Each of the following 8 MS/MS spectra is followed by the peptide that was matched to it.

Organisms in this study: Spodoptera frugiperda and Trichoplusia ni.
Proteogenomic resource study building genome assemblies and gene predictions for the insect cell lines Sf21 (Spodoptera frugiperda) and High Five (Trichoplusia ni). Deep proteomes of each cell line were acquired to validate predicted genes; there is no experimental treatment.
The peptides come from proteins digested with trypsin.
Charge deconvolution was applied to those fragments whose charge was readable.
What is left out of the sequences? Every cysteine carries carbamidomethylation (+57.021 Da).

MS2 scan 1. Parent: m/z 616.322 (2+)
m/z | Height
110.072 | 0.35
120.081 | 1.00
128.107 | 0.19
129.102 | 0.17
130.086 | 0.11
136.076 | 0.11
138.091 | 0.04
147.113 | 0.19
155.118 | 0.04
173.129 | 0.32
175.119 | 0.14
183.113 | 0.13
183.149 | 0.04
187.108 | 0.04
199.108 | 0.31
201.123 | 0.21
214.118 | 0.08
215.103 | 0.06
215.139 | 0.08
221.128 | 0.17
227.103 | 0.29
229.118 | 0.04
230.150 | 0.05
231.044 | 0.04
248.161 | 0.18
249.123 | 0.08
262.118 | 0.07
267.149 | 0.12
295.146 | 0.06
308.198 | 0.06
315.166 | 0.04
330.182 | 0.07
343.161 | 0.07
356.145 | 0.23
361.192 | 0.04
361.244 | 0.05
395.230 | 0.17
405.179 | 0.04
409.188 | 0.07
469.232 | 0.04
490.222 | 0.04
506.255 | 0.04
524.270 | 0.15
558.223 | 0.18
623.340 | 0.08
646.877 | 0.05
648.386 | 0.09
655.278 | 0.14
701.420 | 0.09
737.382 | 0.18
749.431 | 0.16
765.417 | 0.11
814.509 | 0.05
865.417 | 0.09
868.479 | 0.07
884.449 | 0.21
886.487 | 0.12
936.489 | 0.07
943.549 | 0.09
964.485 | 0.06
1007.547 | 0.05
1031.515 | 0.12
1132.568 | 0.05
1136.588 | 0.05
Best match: VTFFNVEFTK, 0.99
Backbone bonds with an ion: 9 of 9
Cleavage: one end was not made by the enzyme
Identified fragments: 120.081 (imm(F)) | 129.102 (y1-H2O) | 130.086 (y1-NH3) | 147.113 (y1) | 173.129 (a2) | 183.113 (b2-H2O) | 201.123 (b2) | 214.118 (int(NV)) | 221.128 (int(TF-CO)) | 229.118 (int(VE)) | 230.150 (y2-H2O) | 248.161 (y2) | 249.123 (int(TF)) | 262.118 (int(FN)) | 267.149 (int(FF-CO)) | 295.146 (int(FF)) | 330.182 (b3-H2O) | 343.161 (int(NVE)) | 395.230 (y3) | 409.188 (int(FFN)) | 524.270 (y4) | 623.340 (y5) | 737.382 (y6) | 884.449 (y7) | 1031.515 (y8) | 1132.568 (y9)

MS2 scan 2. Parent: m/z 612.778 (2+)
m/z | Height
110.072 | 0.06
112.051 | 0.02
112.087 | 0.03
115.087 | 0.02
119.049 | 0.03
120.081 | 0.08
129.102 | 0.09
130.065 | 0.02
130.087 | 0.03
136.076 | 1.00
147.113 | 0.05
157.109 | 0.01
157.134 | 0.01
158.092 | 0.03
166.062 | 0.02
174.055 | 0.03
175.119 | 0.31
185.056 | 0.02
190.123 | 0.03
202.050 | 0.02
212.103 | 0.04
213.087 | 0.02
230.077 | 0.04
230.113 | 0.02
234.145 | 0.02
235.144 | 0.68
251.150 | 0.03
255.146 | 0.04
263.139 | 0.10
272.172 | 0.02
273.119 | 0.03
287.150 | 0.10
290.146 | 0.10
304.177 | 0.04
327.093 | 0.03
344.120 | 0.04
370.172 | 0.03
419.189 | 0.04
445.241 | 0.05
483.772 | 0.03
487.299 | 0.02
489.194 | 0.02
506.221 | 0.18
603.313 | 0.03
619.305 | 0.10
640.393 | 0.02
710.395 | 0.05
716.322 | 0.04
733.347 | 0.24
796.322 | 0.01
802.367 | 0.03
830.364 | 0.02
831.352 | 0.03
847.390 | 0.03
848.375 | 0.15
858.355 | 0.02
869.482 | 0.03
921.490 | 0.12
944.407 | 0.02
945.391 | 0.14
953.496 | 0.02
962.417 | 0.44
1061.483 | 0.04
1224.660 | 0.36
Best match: YVNN[Deamidated]NISEDR, 0.95
Backbone bonds with an ion: 9 of 9
Identified fragments: 112.087 (imm(R-NH3)) | 136.076 (imm(Y)) | 157.109 (y1-H2O) | 158.092 (y1-NH3) | 175.119 (y1) | 230.077 (int(NN[Deamidated])) | 235.144 (a2) | 263.139 (b2) | 273.119 (y2-NH3) | 290.146 (y2) | 344.120 (int(NN[Deamidated]N)) | 419.189 (y3) | 489.194 (y4-NH3) | 506.221 (y4) | 619.305 (y5) | 716.322 (y6-NH3) | 733.347 (y6) | 830.364 (y7-H2O) | 831.352 (y7-NH3) | 848.375 (y7) | 944.407 (y8-H2O) | 945.391 (y8-NH3) | 962.417 (y8) | 1061.483 (y9)

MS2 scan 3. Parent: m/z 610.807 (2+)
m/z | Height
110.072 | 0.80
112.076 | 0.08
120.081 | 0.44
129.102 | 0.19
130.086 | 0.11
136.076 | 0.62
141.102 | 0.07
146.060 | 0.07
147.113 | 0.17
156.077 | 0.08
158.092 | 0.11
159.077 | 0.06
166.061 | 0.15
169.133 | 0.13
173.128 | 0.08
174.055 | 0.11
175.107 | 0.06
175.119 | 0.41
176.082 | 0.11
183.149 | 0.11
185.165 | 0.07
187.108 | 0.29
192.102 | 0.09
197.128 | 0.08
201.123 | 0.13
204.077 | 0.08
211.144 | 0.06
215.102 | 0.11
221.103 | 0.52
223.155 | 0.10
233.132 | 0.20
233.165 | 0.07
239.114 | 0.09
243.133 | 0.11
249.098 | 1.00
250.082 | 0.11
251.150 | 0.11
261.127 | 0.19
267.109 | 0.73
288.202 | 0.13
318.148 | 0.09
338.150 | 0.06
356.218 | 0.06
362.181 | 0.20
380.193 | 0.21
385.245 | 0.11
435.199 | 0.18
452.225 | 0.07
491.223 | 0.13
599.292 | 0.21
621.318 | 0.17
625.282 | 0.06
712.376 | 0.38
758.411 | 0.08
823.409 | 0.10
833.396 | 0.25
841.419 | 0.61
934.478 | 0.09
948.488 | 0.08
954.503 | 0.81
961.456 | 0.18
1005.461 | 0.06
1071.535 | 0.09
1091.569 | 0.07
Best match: EHLELFW[Trp->Kynurenin]SR, 0.90
Backbone bonds with an ion: 7 of 8
Identified fragments: 110.072 (imm(H)) | 120.081 (imm(F)) | 158.092 (y1-NH3) | 175.119 (y1) | 223.155 (int(HL-CO)) | 239.114 (a2) | 243.133 (int(LE)) | 249.098 (b2-H2O) | 251.150 (int(HL)) | 267.109 (b2) | 338.150 (int(FW[Trp->Kynurenin])) | 356.218 (int(LEL)) | 362.181 (b3-H2O) | 380.193 (b3) | 435.199 (y3-NH3) | 452.225 (y3) | 491.223 (b4-H2O) | 599.292 (y4) | 712.376 (y5) | 823.409 (y6-H2O) | 841.419 (y6) | 954.503 (y7) | 1091.569 (y8)

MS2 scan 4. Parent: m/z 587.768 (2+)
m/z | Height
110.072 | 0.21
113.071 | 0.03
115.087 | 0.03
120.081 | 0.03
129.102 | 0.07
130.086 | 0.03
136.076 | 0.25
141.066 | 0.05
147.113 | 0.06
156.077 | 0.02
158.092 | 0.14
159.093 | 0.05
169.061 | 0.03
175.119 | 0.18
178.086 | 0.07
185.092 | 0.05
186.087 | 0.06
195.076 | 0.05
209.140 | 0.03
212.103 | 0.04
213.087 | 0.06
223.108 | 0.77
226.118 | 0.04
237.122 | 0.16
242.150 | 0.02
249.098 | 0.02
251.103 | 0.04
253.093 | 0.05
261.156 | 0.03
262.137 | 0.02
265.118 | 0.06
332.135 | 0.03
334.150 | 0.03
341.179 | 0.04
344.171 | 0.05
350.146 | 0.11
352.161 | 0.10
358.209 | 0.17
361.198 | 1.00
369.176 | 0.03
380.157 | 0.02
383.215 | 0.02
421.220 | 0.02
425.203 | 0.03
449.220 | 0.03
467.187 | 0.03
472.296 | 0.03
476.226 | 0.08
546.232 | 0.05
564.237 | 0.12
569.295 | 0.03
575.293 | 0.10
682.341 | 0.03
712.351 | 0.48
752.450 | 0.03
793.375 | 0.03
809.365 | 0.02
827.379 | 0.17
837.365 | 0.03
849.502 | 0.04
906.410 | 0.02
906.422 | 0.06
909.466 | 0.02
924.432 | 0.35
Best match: SYPDHVDWR, 0.99
Backbone bonds with an ion: 7 of 8
Cleavage: one end was not made by the enzyme
Identified fragments: 110.072 (imm(H)) | 136.076 (imm(Y)) | 158.092 (y1-NH3) | 159.093 (imm(W)) | 175.119 (y1) | 185.092 (int(PD-CO)) | 213.087 (int(PD)) | 223.108 (a2) | 251.103 (b2) | 253.093 (int(DH)) | 344.171 (y2-NH3) | 350.146 (int(PDH)) | 352.161 (int(DHV)) | 361.198 (y2) | 467.187 (int(DHVD)) | 476.226 (y3) | 564.237 (int(PDHVD)) | 575.293 (y4) | 712.351 (y5) | 809.365 (y6-H2O) | 827.379 (y6) | 906.422 (y7-H2O) | 924.432 (y7)

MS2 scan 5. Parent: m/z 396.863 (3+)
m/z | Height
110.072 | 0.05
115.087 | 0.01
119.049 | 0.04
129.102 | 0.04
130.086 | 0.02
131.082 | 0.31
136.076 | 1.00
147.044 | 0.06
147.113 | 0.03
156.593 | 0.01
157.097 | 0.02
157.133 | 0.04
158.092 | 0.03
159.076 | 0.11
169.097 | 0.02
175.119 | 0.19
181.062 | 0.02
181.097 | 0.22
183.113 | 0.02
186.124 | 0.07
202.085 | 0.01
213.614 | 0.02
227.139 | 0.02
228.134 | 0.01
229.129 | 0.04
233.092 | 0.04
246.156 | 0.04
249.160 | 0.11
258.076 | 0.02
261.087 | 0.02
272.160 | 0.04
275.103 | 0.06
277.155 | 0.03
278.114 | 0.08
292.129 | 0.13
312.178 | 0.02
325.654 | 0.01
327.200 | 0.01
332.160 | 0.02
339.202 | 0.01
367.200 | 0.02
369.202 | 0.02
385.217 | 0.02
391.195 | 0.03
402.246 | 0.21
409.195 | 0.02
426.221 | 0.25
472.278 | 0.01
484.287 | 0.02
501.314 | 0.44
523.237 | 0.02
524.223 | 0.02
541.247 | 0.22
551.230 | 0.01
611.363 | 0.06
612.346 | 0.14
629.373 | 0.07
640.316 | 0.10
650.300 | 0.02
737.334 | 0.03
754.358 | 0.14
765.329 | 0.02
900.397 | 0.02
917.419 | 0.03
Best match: SALYNVDGGHR, 0.99
Backbone bonds with an ion: 9 of 10
Cleavage: one end was not made by the enzyme
Identified fragments: 110.072 (imm(H)) | 131.082 (a2) | 136.076 (imm(Y)) | 156.593 (y2 2+) | 158.092 (y1-NH3) | 159.076 (b2) | 175.119 (y1) | 213.614 (y4 2+) | 249.160 (int(LY-CO)) | 272.160 (b3) | 277.155 (int(LY)) | 278.114 (int(YN)) | 312.178 (y2) | 369.202 (y3) | 391.195 (int(LYN)) | 409.195 (y4-NH3) | 426.221 (y4) | 523.237 (y5-H2O) | 524.223 (y5-NH3) | 541.247 (y5) | 640.316 (y6) | 737.334 (y7-NH3) | 754.358 (y7) | 900.397 (y8-NH3) | 917.419 (y8)

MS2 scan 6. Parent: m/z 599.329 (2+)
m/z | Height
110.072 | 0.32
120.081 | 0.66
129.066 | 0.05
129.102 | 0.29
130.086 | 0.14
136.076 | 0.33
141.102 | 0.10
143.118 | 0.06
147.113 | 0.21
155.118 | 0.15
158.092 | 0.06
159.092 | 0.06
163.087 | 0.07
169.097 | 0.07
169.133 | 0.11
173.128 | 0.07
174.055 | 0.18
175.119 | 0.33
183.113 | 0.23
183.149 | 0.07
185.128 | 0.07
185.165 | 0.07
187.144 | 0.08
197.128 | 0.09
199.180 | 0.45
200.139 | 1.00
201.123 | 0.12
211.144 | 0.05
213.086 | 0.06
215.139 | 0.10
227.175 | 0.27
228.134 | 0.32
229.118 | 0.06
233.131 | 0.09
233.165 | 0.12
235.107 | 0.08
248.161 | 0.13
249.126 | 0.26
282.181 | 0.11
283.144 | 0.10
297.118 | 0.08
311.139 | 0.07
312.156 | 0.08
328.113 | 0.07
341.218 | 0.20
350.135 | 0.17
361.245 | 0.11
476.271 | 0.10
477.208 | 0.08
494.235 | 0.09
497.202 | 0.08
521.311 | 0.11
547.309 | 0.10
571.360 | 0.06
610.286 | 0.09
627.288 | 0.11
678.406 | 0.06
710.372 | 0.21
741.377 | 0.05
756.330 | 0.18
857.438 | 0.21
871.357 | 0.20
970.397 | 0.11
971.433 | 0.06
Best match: NLLFYADLTK, 0.99
Backbone bonds with an ion: 8 of 9
Cleavage: one end was not made by the enzyme
Identified fragments: 120.081 (imm(F)) | 129.102 (y1-H2O) | 130.086 (y1-NH3) | 136.076 (imm(Y)) | 147.113 (y1) | 200.139 (a2) | 228.134 (b2) | 248.161 (y2) | 341.218 (b3) | 350.135 (int(YAD)) | 361.245 (y3) | 476.271 (y4) | 497.202 (int(FYAD)) | 547.309 (y5) | 710.372 (y6) | 857.438 (y7)

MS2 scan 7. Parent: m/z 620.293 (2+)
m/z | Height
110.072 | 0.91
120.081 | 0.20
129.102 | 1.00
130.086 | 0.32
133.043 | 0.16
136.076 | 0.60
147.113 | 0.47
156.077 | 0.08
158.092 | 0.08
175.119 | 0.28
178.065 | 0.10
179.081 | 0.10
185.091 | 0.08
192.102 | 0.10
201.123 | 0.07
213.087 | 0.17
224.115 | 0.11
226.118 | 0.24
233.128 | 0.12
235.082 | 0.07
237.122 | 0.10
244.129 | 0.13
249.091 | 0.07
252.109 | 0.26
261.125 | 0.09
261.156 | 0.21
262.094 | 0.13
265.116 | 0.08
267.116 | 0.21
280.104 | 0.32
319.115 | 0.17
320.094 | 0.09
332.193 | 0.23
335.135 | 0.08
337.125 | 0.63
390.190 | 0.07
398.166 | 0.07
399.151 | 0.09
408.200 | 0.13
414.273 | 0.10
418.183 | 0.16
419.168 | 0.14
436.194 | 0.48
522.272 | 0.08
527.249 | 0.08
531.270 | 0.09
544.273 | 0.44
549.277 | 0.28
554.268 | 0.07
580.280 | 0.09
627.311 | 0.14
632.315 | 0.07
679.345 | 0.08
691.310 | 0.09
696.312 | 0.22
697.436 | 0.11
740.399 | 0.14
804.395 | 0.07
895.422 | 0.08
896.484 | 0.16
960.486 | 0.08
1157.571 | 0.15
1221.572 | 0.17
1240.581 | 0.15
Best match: [Formyl]-NHGVIM[Oxidation]PDANK, 0.90
Backbone bonds with an ion: 8 of 10
Identified fragments: 110.072 (imm(H)) | 129.102 (y1-H2O) | 130.086 (y1-NH3) | 147.113 (y1) | 185.091 (int(PD-CO)) | 213.087 (int(PD)) | 244.129 (y2-NH3) | 252.109 (a2) | 261.125 (int(IM[Oxidation])) | 261.156 (y2) | 262.094 (b2-H2O) | 280.104 (b2) | 319.115 (b3-H2O) | 332.193 (y3) | 337.125 (b3) | 398.166 (int(PDAN)) | 408.200 (a4) | 418.183 (b4-H2O) | 419.168 (b4-NH3) | 436.194 (b4) | 527.249 (y5-NH3) | 531.270 (b5-H2O) | 544.273 (y5) | 549.277 (b5) | 627.311 (y6-CH4SO) | 632.315 (b6-CH4SO) | 691.310 (y6) | 696.312 (b6) | 740.399 (y7-CH4SO) | 804.395 (y7) | 896.484 (y9-CH4SO) | 960.486 (y9)

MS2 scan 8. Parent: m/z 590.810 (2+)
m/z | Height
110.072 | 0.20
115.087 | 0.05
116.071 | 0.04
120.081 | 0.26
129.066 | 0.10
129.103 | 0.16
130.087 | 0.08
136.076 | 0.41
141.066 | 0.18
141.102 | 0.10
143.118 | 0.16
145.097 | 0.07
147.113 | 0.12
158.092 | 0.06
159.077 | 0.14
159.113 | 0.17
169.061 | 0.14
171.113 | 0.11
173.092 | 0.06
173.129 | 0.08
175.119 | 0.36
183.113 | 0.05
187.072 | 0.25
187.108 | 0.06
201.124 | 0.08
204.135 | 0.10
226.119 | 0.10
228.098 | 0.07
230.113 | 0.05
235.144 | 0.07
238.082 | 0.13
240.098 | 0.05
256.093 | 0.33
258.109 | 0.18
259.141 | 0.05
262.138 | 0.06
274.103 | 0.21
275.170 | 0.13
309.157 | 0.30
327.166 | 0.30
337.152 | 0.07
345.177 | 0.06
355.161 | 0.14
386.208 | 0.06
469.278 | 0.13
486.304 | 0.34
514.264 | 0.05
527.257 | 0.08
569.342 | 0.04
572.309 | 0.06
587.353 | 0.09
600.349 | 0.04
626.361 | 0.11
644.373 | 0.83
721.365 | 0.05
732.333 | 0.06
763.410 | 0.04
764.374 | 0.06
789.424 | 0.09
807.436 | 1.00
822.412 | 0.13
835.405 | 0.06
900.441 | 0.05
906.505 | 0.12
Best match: EGSVYGTPLTR via the M+1 peak, 0.90
Backbone bonds with an ion: 7 of 10
Organism: Spodoptera frugiperda
Identified fragments: 136.076 (imm(Y)) | 158.092 (y1-NH3) | 159.077 (a2) | 159.113 (int(SV-CO)) | 169.061 (b2-H2O) | 175.119 (y1) | 187.072 (b2) | 187.108 (int(SV)) | 256.093 (b3-H2O) | 259.141 (y2-NH3) | 274.103 (b3) | 355.161 (b4-H2O) | 469.278 (y4-NH3) | 486.304 (y4) | 569.342 (y5-H2O) | 587.353 (y5) | 626.361 (y6-H2O) | 644.373 (y6) | 789.424 (y7-H2O) | 807.436 (y7) | 906.505 (y8)